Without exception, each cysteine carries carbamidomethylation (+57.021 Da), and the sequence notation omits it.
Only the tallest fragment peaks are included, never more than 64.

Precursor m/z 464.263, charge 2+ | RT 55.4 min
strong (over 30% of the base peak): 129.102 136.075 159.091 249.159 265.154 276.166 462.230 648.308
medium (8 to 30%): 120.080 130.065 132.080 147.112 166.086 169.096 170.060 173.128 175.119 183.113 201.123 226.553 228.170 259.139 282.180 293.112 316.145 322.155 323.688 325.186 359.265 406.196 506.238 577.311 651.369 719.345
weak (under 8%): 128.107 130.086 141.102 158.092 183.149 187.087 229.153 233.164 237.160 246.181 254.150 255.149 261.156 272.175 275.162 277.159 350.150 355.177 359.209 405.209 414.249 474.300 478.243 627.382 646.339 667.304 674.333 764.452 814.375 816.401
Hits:
1) YIYELVK | 0.99
Modifications: none; Chemical formula: C46H70N8O12; Intensity explained: 27%; Bond coverage: 5 of 6; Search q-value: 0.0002; From protein: AAA-ATPase-like domain-containing protein (Ferpe_1723, H9UE36); Protein's organism: Fervidobacterium pennivorans; Observed mass: 926.511 Da; Order not fixed by the main ion series: Y3-E4
Annotated peaks: 129.102 [y1-H2O], 130.086 [y1-NH3], 136.075 [imm Y], 147.112 [y1], 229.153 [y2-NH3], 246.181 [y2], 249.159 [a2], 359.265 [y3], 406.196 [int IYE], 651.369 [y5], 764.452 [y6]
Probable co-eluting peptide: VKWYPAWGETR/3 at m/z 464.91, with 175.119 [y1], 228.170 [b2], 276.166 [y2], 405.209 [y3], 414.249 [b3], 462.230 [y4], 577.311 [b4], 648.308 [y5], 719.345 [y6], 816.401 [y7]

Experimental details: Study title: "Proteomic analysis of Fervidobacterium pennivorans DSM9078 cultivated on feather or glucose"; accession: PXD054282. Sample source (organism): Fervidobacterium pennivorans DSM 9078. Recorded for this sample: strain: DSM 9078; genome: CP003260. The peptides come from proteins digested with trypsin. Instrument used: Orbitrap Exploris 480.